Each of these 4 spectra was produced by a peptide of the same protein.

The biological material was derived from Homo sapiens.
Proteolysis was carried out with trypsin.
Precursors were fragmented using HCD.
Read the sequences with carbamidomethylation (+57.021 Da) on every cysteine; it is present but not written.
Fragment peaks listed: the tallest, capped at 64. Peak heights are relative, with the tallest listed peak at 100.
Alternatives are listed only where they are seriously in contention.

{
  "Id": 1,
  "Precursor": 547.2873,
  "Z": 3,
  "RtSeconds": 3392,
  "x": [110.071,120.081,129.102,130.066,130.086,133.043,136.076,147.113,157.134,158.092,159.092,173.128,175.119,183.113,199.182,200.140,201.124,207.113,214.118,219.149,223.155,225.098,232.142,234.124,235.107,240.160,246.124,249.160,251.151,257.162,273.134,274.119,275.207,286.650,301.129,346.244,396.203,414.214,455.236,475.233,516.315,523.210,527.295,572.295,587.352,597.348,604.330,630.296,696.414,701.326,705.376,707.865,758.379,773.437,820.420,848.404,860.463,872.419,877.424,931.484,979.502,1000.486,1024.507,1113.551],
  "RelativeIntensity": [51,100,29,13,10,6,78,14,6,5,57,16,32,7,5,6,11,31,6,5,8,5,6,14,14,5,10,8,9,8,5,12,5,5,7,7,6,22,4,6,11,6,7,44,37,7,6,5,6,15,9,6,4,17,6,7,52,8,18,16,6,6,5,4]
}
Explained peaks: 175.119: y_1 +R, 475.233: y_3 +HY, 572.295: y_4 +P, 286.650: y_4 2+, 758.379: y_5 +W, 872.419: y_6 +N, 1000.486: y_7 +Q, 1113.551: y_8 +I, 455.236: y_10 3+ +HL, 414.214: b_3 +LYH, 527.295: b_4 +L, 158.092: y_1-NH3, 396.203: b_3-H2O, 249.160: a_2, 110.071: immonium H, 136.076: immonium Y, 159.092: immonium W
First choice: LYHLIQNWPHYR
Match confidence: 0.98

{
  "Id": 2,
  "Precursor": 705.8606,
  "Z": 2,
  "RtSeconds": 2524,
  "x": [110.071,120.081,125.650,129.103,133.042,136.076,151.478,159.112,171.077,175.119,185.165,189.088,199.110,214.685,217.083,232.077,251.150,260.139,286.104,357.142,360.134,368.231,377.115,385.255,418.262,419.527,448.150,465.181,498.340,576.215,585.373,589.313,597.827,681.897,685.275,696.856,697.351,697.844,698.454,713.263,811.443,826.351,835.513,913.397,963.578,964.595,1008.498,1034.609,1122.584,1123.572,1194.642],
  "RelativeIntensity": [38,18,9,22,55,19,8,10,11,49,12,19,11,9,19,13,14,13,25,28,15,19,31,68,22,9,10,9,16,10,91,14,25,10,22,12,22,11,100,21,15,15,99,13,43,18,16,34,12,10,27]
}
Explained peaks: 175.119: y_1 +R, 385.255: y_3 +PL, 498.340: y_4 +L, 585.373: y_5 +S, 698.454: y_6 +L, 835.513: y_7 +H, 418.262: y_7 2+, 963.578: y_8 +Q, 1034.609: y_9 +A, 1194.642: y_10 +C, 597.827: y_10 2+, 217.083: b_2 +SE, 377.115: b_3 +C, 448.150: b_4 +A, 576.215: b_5 +Q, 713.263: b_6 +H, 357.142: b_6 2+, 826.351: b_7 +L, 913.397: b_8 +S, 368.231: y_3-NH3, 589.313: y_10-NH3 2+, 189.088: a_2, 685.275: a_6, 696.856: p-H2O 2+, 697.351: p-NH3 2+, 232.077: CA internal, 251.150: HL internal, 360.134: CAQ internal, 110.071: immonium H, 133.042: immonium C(cam)
First choice: SECAQHLSLPLR
Match confidence: 0.99

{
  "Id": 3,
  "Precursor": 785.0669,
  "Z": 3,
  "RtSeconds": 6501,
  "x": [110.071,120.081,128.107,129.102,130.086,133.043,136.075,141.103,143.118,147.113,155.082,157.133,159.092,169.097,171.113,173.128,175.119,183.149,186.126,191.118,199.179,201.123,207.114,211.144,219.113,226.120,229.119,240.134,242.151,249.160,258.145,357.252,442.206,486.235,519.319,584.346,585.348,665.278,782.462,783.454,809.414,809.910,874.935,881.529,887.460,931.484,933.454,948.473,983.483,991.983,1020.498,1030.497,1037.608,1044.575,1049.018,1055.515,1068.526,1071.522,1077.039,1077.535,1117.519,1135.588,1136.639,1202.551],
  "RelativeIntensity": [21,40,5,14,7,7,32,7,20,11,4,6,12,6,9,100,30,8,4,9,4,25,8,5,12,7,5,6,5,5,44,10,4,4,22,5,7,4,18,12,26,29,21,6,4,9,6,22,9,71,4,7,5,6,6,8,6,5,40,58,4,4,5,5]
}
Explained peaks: 175.119: y_1 +R, 584.346: y_5, 782.462: y_7 +PT, 881.529: y_8 +V, 1037.608: y_9 +R, 519.319: y_9 2+, 809.414: y_14 2+, 874.935: y_15 2+ +M, 948.473: y_16 2+ +F, 991.983: y_17 2+ +S, 1077.039: y_19 2+ +GI, 201.123: b_2 +SI, 258.145: b_3 +G, 983.483: y_17-NH3 2+, 1068.526: y_19-NH3 2+, 240.134: b_3-H2O, 173.128: a_2, 143.118: IG-CO internal, 171.113: IG internal, 226.120: PQ internal, 120.081: immonium F, 136.075: immonium Y, 809.910: y_14 2+ isotope, 1077.535: y_19 2+ isotope
First choice: SIGISFMGNYMDRVPTPQAIR
Match confidence: 0.99

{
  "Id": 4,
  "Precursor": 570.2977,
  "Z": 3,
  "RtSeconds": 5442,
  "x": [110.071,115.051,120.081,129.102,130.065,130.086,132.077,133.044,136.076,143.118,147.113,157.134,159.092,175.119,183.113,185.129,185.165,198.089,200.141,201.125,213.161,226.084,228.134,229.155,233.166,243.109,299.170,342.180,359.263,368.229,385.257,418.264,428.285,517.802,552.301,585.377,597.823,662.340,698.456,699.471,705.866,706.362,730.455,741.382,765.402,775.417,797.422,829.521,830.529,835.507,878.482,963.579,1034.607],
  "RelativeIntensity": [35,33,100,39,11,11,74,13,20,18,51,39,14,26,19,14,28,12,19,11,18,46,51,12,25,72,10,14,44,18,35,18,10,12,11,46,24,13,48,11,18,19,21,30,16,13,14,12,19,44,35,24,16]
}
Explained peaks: 175.119: y_1 +R, 385.257: y_3 +PL, 585.377: y_5 +SL, 698.456: y_6 +L, 835.507: y_7 +H, 418.264: y_7 2+, 963.579: y_8 +Q, 1034.607: y_9 +A, 517.802: y_9 2+, 597.823: y_10 2+ +C, 662.340: y_11 2+ +E, 705.866: y_12 2+ +S, 741.382: y_13 2+ +A, 115.051: b_1 +[Carbamyl]-A, 228.134: b_2 +L, 299.170: b_3 +A, 368.229: y_3-NH3, 200.141: a_2, 110.071: immonium H, 133.044: immonium C(cam), 706.362: y_12 2+ isotope
First choice: [Carbamyl]-ALASECAQHLSLPLR
Match confidence: 0.85

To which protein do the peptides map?
Peptidoglycan recognition protein 1 (PGLYRP1, O75594).

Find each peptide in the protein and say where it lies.
ALASECAQHLSLPLR (41-55), SECAQHLSLPLR (44-55), SIGISFMGNYMDRVPTPQAIR (126-146), LYHLIQNWPHYR (183-194).

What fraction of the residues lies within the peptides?
The coverage comes to 48 of 196 residues, or 24%.